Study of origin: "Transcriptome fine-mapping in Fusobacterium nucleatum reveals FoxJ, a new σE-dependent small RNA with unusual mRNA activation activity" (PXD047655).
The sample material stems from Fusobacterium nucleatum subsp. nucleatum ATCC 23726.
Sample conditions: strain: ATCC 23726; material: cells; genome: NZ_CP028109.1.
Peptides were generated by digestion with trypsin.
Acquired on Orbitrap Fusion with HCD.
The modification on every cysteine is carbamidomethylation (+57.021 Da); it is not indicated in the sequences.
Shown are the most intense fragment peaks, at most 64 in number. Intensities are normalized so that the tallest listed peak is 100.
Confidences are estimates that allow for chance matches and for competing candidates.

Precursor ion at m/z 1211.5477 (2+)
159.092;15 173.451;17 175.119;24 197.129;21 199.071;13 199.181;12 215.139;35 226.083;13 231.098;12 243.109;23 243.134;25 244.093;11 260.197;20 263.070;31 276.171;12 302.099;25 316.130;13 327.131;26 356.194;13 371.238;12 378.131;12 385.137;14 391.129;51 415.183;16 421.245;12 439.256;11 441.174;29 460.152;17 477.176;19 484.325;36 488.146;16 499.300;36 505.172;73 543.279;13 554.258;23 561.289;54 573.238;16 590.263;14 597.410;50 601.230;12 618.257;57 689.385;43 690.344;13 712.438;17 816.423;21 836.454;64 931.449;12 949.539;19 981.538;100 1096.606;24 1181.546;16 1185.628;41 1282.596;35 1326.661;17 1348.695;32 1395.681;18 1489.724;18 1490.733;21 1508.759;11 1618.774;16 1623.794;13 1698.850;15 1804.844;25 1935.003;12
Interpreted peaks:
ion	m/z
y2 +LK	260.197
y5 +GDE	561.289
y6 +K	689.385
y7 +F	836.454
y8 +I	949.539
y9 +F	1096.606
y11 +DD	1326.661
y12 +Y	1489.724
y13 +E	1618.774
y14 +W	1804.844
b2 +M[Oxidation]D	263.070
b3 +Q	391.129
b4 +N	505.172
b5 +I	618.257
y5-H2O	543.279
b2-CH4SO	199.071
b3-CH4SO	327.131
b4-CH4SO	441.174
b4-NH3	488.146
b5-CH4SO	554.258
b5-NH3	601.230
a4	477.176
a5	590.263
internal GDE	302.099
internal QNI	356.194
internal DDF	378.131
internal GDEL	415.183
immonium W	159.092
y12 isotope	1490.733
Sequences that fit:
- M[Oxidation]DQNIWEYDDFIFKGDELK: 99%
Cleavages seen: 13 of 18; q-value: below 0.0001; From protein: Leucine-rich repeat domain-containing protein (HMPREF0397_0753, D5RC18); Location: 1-19; Species: Fusobacterium nucleatum; Neutral mass: 2421.081 Da